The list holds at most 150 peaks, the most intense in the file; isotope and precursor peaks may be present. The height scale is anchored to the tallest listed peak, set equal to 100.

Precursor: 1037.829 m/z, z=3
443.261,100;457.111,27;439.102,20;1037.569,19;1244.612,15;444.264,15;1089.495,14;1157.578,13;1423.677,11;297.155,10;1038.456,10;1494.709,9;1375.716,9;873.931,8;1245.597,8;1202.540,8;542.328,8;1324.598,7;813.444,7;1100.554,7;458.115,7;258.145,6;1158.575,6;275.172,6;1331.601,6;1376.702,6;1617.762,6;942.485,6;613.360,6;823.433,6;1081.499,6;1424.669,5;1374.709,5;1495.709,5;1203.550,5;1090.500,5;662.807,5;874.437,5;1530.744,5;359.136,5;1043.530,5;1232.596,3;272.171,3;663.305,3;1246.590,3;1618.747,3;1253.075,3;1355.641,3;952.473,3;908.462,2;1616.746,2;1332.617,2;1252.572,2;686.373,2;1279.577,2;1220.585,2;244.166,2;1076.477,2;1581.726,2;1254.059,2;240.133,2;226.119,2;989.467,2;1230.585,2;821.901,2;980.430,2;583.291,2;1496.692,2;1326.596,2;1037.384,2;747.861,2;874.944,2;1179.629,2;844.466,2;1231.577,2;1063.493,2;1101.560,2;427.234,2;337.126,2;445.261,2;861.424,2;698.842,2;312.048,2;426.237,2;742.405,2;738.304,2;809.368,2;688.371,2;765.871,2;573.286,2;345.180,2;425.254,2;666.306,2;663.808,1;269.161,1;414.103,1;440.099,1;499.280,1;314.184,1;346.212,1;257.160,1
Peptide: DKTVEIHEENEVASGTQSGGTEAEAVPAQK
Assignment confidence: near certain
PTMs: none
Elemental formula: C128H207N37O53
Theoretical neutral mass: 3110.4640 Da
Matched intensity: 56%
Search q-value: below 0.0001
Neutral mass: 3110.465 Da
Fragment matches: 275.17 y2; 346.21 y3; 443.26 y4; 542.33 y5; 613.36 y6; 742.41 y7; 813.44 y8; 942.49 y9; 1043.53 y10; 1100.55 y11; 1157.58 y12; 1244.61 y13; 1530.74 y16; 765.87 y16²⁺; 1617.76 y17; 345.18 b3; 573.29 b5; 686.37 b6; 823.43 b7; 952.47 b8; 1081.50 b9; 1324.60 b11; 662.81 b11²⁺; 1423.68 b12; 1494.71 b13; 747.86 b13²⁺; 1581.73 b14; 257.16 y2-H2O; 258.15 y2-NH3; 425.25 y4-H2O; 1355.64 y14-NH3; 226.12 b2-H2O; 426.24 b4-H2O; 1063.49 b9-H2O; 1076.48 b21-H2O²⁺; 1326.60 b26-NH3²⁺; 297.16 internal PAQ; 444.26 y4 M+1; 663.31 b11²⁺ M+1; 663.81 b11²⁺ M+2; 1101.56 y11 M+1; 1158.58 y12 M+1; 1424.67 b12 M+1; 1495.71 b13 M+1

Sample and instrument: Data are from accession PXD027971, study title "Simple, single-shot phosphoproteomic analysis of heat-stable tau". Species in the dataset: Macaca mulatta and Rattus norvegicus. The sample: material: dorsolateral prefrontal cortex; time: 25.3 years of age; age group: aged; extract: heat-stable fraction, total lysate (unenriched). Protease: trypsin. The instrument in this experiment was Q Exactive.